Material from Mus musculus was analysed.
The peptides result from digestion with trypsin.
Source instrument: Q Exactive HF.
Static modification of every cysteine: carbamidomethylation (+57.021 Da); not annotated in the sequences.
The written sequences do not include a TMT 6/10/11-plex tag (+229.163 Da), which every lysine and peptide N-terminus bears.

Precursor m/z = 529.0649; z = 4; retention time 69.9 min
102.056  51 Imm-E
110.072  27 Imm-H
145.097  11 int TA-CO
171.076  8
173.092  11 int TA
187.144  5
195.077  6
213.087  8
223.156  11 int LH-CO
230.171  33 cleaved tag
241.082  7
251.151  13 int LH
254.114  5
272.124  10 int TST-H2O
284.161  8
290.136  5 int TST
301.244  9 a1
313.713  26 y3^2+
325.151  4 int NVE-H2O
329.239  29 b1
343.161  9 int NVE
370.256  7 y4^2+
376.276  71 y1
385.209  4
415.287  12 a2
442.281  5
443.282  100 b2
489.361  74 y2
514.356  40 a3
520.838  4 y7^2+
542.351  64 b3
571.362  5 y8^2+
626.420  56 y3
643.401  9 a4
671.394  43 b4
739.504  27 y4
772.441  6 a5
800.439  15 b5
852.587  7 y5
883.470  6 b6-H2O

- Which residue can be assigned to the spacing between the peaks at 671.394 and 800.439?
  The spacing of 129.045 matches glutamate (E), whose residue mass is 129.043.

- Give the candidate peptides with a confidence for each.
  VNVEETATSTILHIK, probability 99%

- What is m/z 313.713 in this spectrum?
  The ion y3^2+ gives the peak at m/z 313.713; it corresponds to the last 3 residues (HIK), charge 2+.

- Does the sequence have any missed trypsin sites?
  Missed cleavages: none.

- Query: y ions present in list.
  y1, y2, y3, y4, y5, y7 and y8.